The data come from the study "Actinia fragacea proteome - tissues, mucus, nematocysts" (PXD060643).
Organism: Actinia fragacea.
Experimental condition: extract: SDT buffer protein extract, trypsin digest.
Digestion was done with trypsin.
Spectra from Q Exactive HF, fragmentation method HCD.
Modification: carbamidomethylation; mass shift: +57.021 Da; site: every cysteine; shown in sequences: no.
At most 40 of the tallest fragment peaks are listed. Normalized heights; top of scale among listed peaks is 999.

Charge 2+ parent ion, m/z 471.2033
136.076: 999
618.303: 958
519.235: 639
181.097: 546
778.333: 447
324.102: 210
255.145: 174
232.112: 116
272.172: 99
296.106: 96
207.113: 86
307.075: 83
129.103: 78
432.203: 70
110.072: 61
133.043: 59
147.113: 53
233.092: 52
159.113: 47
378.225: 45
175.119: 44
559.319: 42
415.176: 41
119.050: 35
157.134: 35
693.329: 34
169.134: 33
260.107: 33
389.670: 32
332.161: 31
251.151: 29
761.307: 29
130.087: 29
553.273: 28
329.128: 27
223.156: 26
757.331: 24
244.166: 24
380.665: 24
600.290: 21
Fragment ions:
175.119 y_1 +R
272.172 y_2 +P
432.203 y_3 +C
519.235 y_4 +S
618.303 y_5 +V
778.333 y_6 +C
389.670 y_6(2+)
324.102 b_2 +YC
255.145 y_2-NH3
415.176 y_3-NH3
600.290 y_5-H2O
761.307 y_6-NH3
380.665 y_6-H2O(2+)
296.106 a_2
232.112 int CV-CO
260.107 int CV
133.043 imm. C(cam)
136.076 imm. Y
Peptide matches:
1) YCVSCPR	99%
Calculated monoisotopic mass: 940.3895 Da | Precursor error: +2.7 ppm | Intensity explained: 74% | Bonds covered: 6 of 6 | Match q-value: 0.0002 | Order not fixed by the main ion series: none